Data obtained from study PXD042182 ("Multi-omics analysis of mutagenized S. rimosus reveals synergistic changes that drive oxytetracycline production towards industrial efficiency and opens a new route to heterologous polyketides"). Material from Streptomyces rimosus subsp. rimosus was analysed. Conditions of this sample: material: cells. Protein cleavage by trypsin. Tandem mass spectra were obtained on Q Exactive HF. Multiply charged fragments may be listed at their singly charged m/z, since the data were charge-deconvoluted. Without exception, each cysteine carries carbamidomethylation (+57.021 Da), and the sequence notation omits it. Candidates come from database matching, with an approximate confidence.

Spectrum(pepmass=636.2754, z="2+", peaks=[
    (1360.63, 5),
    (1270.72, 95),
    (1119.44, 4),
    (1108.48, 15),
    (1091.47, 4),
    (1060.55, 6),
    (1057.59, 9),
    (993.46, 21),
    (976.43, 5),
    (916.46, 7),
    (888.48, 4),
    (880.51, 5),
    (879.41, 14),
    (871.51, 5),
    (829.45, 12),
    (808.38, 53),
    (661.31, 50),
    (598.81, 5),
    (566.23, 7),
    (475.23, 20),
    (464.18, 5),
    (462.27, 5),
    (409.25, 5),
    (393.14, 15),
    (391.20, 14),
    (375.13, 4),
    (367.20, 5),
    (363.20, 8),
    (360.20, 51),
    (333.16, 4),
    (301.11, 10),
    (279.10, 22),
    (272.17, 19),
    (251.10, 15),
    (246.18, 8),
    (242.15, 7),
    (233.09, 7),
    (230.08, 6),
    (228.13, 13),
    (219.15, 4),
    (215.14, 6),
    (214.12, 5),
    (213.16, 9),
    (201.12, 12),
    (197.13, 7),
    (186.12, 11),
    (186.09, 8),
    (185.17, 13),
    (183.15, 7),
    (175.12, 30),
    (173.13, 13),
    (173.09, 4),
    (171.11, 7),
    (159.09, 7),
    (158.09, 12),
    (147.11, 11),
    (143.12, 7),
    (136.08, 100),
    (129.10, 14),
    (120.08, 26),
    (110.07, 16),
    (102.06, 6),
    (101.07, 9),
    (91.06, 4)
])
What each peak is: y1 +R at 175.12, y3 +GQ at 360.20, y4 +D at 475.23, y5 +W at 661.31, y6 +F at 808.38, y7 +A at 879.41, y8 +N at 993.46, y9 +D at 1108.48, b2 +YD at 279.10, b3 +N at 393.14, b4 +A at 464.18, y1-NH3 at 158.09, y8-NH3 at 976.43, b3-H2O at 375.13, a2 at 251.10, NA internal at 186.09, DN internal at 230.08, DNA internal at 301.11, NAF internal at 333.16, Q immonium at 101.07, F immonium at 120.08, Y immonium at 136.08, W immonium at 159.09
Plausible peptides:
  YDNAFWDGQR (confidence 99%)
Modifications: none; Monoisotopic mass: 1270.5367 Da; Mass error: -0.4 ppm; Matched intensity: 55%; Organism: Streptomyces rimosus; Observed mass: 1270.536 Da